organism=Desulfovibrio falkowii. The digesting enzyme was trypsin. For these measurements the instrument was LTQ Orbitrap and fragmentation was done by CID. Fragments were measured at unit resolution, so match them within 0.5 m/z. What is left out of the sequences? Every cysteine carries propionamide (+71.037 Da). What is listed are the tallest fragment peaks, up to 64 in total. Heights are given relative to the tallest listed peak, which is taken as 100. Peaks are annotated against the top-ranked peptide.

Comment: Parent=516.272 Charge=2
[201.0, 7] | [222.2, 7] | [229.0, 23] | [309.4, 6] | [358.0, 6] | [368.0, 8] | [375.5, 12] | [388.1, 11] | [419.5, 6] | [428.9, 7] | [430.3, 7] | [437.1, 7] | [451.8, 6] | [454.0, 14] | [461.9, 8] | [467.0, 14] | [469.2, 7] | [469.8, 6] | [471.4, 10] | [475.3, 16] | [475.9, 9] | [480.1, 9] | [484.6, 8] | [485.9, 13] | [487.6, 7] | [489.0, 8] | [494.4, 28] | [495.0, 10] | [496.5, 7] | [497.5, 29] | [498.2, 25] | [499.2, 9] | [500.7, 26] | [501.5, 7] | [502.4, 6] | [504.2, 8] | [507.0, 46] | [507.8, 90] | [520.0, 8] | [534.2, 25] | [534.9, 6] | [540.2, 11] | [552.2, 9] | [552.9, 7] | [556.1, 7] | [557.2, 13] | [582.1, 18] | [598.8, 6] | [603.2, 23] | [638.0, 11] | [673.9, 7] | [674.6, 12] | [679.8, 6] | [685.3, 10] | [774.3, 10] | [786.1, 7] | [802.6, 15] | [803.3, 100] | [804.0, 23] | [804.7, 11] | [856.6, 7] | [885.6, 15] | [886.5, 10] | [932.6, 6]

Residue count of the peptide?
It contains 9 residues.

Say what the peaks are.
- y4, 475.3
- y5, 603.2
- y7, 803.3
- b2, 229.0
- b3, 358.0
- b5, 557.2
- b6, 685.3
- b5-NH3, 540.2
- a2, 201.0
- precursor-H2O++, 507.0

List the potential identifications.
VEEAQQTVK
Match probability: 99%
Lower-ranked matches: n/a

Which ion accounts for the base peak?
The peak at m/z 803.3 is the ion y7, which here means the last 7 residues (EAQQTVK), charge 1+.

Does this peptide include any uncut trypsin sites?
No missed sites.

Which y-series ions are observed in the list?
y4, y5 and y7.